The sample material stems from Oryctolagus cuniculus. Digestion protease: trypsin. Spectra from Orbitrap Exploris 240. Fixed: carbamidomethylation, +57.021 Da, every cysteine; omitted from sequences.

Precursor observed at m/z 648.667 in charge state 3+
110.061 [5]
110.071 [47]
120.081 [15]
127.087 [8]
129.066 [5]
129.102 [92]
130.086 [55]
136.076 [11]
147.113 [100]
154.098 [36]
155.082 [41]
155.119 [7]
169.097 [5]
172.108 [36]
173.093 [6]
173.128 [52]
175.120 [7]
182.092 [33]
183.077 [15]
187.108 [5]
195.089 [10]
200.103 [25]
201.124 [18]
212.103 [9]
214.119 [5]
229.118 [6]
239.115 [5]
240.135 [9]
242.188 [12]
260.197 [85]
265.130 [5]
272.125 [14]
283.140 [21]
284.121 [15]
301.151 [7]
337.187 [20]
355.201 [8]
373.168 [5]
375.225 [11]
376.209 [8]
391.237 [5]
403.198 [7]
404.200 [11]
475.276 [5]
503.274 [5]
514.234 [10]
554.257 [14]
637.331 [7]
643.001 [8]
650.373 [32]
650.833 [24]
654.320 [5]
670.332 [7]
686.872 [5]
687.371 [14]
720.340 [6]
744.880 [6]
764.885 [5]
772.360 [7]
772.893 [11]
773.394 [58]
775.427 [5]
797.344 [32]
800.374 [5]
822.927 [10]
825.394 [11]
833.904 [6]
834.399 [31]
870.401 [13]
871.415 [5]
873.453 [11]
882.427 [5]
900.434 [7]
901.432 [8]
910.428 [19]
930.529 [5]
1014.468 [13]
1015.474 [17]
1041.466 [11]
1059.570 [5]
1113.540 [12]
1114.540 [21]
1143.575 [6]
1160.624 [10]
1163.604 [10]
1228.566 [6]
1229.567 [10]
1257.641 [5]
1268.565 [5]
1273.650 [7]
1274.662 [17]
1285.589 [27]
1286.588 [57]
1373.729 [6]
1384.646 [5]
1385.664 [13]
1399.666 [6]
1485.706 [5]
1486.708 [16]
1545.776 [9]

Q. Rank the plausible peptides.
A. QATVGDVNTERPGMLDLK
ID confidence: 99%
Close rivals: nothing close

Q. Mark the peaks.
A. y1 at 147.113; y2 at 260.197; y3 at 375.225; y11 at 1273.650; y11²⁺ at 637.331; y12²⁺ at 686.872; y14²⁺ at 772.893; b2 at 200.103; b3 at 301.151; b10 at 1015.474; y1-H2O at 129.102; y1-NH3 at 130.086; y2-H2O at 242.188; b2-H2O at 182.092; b2-NH3 at 183.077; b3-H2O at 283.140; b3-NH3 at 284.121; b6-H2O at 554.257; b7-NH3 at 654.320; b14-NH3²⁺ at 720.340; b16-H2O²⁺ at 833.904; b16-NH3²⁺ at 834.399; a2 at 172.108; prec-NH3³⁺ at 643.001; int VGD at 272.125; int PGMLD at 514.234

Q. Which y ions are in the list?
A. y1, y2, y3, y11, y12 and y14.

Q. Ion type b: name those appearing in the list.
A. b2, b3 and b10.